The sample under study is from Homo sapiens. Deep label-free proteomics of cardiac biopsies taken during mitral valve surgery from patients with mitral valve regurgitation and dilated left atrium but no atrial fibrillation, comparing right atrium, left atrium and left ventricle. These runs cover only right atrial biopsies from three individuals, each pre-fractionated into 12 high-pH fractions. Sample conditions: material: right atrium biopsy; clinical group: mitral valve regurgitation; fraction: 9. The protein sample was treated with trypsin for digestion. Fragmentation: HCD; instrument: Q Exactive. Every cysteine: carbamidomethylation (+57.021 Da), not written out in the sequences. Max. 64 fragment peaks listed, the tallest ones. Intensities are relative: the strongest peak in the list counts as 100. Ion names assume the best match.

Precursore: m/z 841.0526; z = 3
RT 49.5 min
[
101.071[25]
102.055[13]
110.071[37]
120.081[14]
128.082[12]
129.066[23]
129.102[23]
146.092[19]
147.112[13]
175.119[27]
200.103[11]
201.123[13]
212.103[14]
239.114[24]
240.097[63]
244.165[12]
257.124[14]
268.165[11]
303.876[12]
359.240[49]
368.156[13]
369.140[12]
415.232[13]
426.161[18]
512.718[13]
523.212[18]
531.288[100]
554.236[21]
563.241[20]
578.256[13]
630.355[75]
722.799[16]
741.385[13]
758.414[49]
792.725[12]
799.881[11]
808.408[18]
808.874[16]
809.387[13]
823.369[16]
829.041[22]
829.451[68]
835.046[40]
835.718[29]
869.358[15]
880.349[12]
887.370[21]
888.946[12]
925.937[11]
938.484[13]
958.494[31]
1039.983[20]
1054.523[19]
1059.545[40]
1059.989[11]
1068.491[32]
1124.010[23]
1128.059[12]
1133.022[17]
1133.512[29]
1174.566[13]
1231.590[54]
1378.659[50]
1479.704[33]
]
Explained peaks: 175.119 = y1 +R | 359.240 = y3 +AL | 531.288 = y5 +GD | 630.355 = y6 +V | 758.414 = y7 +Q | 829.451 = y8 +A | 415.232 = y8(2+) | 958.494 = y9 +E | 1059.545 = y10 +T | 1174.566 = y11 +D | 1231.590 = y12 +G | 1378.659 = y13 +F | 1479.704 = y14 +T | 925.937 = y17(2+) +FSH | 1039.983 = y19(2+) +PM | 1068.491 = y20(2+) +G | 1133.022 = y21(2+) +E | 257.124 = b2 +QQ | 741.385 = y7-NH3 | 799.881 = y15-H2O(2+) | 1059.989 = y20-NH3(2+) | 1124.010 = y21-H2O(2+) | 239.114 = b2-H2O | 240.097 = b2-NH3 | 368.156 = b3-H2O | 369.140 = b3-NH3 | 426.161 = b4-NH3 | 523.212 = b5-NH3 | 887.370 = b8-H2O | 512.718 = b9-H2O(2+) | 563.241 = b10-H2O(2+) | 722.799 = b13-H2O(2+) | 101.071 = a1 | 835.046 = precursor-H2O(3+) | 200.103 = internal AQ | 102.055 = Imm-E | 110.071 = Imm-H | 120.081 = Imm-F
Peptide: QQEGPMFSHTFGDTEAQVGDALR
Reliability: 99%
Not ruled out: none found
Modified residues: none
Chemical formula: C107H161N31O38S
Calculated monoisotopic mass: 2520.1340 Da
Explained intensity: 72%
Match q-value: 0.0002
Protein: Obscurin (OBSCN, Q5VST9)
Residues: 4894-4916
Taxon: Homo sapiens
Precursor neutral mass: 2520.136 Da
Order taken from the database: P5-M6, F7-H9, G19-D20, A21-L22